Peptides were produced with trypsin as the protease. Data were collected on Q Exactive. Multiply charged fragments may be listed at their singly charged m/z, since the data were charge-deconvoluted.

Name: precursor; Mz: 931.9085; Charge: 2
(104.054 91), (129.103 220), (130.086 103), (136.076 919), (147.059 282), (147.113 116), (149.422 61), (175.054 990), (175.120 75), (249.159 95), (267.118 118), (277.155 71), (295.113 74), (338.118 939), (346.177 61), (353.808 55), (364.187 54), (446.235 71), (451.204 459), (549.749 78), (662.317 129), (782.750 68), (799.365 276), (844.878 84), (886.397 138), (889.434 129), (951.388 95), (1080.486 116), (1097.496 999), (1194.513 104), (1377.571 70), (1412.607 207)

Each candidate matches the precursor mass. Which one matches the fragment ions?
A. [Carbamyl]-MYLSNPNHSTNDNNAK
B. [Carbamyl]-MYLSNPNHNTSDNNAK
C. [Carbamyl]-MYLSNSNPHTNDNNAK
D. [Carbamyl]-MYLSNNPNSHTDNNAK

D, which is [Carbamyl]-MYLSNNPNSHTDNNAK. Per candidate, the matched b and y ions number 7 for A, 7 for B, 7 for C and 11 for D.

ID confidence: 90%
Fragment assignments: 104.054: M immonium | 129.103: y1-H2O | 130.086: y1-NH3 | 136.076: Y immonium | 147.059: a1 | 147.113: y1 | 175.054: b1 | 249.159: YL-CO internal | 277.155: YL internal | 338.118: b2 | 346.177: YLS-H2O internal | 364.187: YLS internal | 446.235: y4 | 451.204: b3 | 662.317: y6 | 799.365: y7 | 844.878: y15++ | 886.397: y8 | 1080.486: y10-NH3 | 1097.496: y10 | 1194.513: y11-NH3 | 1412.607: y13